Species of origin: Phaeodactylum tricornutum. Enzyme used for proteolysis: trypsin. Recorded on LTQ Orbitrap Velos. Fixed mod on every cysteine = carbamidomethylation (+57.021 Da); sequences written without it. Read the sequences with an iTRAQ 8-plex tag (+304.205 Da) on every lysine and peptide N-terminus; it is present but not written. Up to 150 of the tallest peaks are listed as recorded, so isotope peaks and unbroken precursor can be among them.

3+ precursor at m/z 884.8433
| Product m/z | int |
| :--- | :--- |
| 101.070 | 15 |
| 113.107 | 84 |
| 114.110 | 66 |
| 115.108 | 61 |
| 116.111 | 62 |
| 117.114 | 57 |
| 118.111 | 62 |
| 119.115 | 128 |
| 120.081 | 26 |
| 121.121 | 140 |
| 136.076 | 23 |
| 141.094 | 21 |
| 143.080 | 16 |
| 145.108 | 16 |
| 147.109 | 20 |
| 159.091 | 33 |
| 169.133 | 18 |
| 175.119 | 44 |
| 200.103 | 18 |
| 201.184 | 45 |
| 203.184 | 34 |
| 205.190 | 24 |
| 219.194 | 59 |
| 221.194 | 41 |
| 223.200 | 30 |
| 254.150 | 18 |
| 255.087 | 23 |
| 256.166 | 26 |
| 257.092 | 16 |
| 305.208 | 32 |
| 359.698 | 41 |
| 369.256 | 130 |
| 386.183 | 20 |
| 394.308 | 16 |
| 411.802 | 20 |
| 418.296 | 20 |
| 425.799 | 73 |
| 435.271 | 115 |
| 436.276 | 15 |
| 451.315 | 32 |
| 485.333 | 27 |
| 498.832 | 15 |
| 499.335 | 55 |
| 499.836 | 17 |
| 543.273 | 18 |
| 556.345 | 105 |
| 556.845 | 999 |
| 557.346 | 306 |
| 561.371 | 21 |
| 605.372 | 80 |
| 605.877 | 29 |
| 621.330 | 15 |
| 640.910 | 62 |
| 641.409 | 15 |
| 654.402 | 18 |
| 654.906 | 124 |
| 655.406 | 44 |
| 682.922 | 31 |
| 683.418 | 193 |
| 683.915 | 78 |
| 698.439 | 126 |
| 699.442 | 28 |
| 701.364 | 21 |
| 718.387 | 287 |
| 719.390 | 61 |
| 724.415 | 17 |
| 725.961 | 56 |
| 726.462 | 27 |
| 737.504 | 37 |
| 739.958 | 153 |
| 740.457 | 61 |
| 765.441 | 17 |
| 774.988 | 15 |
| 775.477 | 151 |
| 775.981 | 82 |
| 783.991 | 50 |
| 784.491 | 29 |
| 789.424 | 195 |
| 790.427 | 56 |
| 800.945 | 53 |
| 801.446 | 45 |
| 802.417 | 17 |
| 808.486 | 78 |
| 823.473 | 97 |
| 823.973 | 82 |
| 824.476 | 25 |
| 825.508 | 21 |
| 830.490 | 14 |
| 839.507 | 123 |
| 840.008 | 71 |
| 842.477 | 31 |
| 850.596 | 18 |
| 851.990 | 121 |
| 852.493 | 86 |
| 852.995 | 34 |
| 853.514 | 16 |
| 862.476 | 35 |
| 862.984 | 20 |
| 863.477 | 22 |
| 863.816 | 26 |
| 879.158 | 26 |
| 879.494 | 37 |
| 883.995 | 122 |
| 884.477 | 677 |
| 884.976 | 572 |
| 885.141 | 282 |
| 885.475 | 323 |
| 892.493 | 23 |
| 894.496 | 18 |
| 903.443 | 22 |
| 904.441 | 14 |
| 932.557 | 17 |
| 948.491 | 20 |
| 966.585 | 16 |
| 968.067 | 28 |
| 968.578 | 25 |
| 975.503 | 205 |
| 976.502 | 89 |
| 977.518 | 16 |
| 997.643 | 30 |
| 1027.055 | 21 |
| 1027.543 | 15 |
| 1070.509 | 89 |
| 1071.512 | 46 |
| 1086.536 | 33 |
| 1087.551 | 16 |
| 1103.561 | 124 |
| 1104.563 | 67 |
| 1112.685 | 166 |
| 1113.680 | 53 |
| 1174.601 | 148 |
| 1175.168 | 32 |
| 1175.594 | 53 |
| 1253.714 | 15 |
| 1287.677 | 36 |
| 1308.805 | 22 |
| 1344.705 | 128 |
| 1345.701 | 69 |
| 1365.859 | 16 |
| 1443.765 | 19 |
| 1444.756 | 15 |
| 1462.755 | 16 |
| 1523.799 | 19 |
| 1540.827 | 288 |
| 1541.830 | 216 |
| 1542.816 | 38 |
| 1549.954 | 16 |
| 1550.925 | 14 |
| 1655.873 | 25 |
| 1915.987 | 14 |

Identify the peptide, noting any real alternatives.
1. KIFDPVGLAQWAPADFLR (confidence 99%)

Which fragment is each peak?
[(175.119, "y1"), (435.271, "y3"), (621.330, "y5"), (718.387, "y6"), (359.698, "y6^2"), (789.424, "y7"), (975.503, "y8"), (1103.561, "y9"), (1174.601, "y10"), (1287.677, "y11"), (1344.705, "y12"), (1443.765, "y13"), (1540.827, "y14"), (1655.873, "y15"), (1915.987, "y17"), (737.504, "b1"), (369.256, "b1^2"), (850.596, "b2"), (425.799, "b2^2"), (997.643, "b3"), (499.335, "b3^2"), (1112.685, "b4"), (556.845, "b4^2"), (605.372, "b5^2"), (1308.805, "b6"), (654.906, "b6^2"), (1365.859, "b7"), (683.418, "b7^2"), (739.958, "b8^2"), (1549.954, "b9"), (775.477, "b9^2"), (839.507, "b10^2"), (932.557, "b11^2"), (968.067, "b12^2"), (701.364, "y6-NH3"), (1086.536, "y9-NH3"), (543.273, "y9-H2O^2"), (1523.799, "y14-NH3"), (830.490, "b10-H2O^2"), (879.158, "parent-NH3^3"), (200.103, "int AQ"), (254.150, "int PVG"), (386.183, "int AQW"), (101.070, "Imm-Q"), (159.091, "Imm-W"), (113.107, "tag reporter"), (114.110, "tag reporter"), (115.108, "tag reporter"), (116.111, "tag reporter"), (117.114, "tag reporter"), (118.111, "tag reporter"), (119.115, "tag reporter"), (121.121, "tag reporter"), (436.276, "y3 isotope"), (499.836, "b3^2 isotope"), (557.346, "b4^2 isotope"), (605.877, "b5^2 isotope"), (655.406, "b6^2 isotope"), (683.915, "b7^2 isotope"), (719.390, "y6 isotope"), (740.457, "b8^2 isotope"), (775.981, "b9^2 isotope"), (790.427, "y7 isotope"), (840.008, "b10^2 isotope"), (879.494, "parent-NH3^3 isotope"), (976.502, "y8 isotope"), (1104.563, "y9 isotope"), (1113.680, "b4 isotope"), (1175.594, "y10 isotope"), (1345.701, "y12 isotope"), (1444.756, "y13 isotope"), (1541.830, "y14 isotope")]

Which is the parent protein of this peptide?
Fucoxanthin chlorophyll a/c protein, deviant (PHATRDRAFT_48798, B7G8E5), residues 50 to 67.

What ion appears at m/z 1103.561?
mz=1103.561; ion=y9; description=the last 9 residues (QWAPADFLR), charge 1+

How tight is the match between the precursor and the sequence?
Referenced to the computed m/z of 884.8422, the error is +1.2 ppm.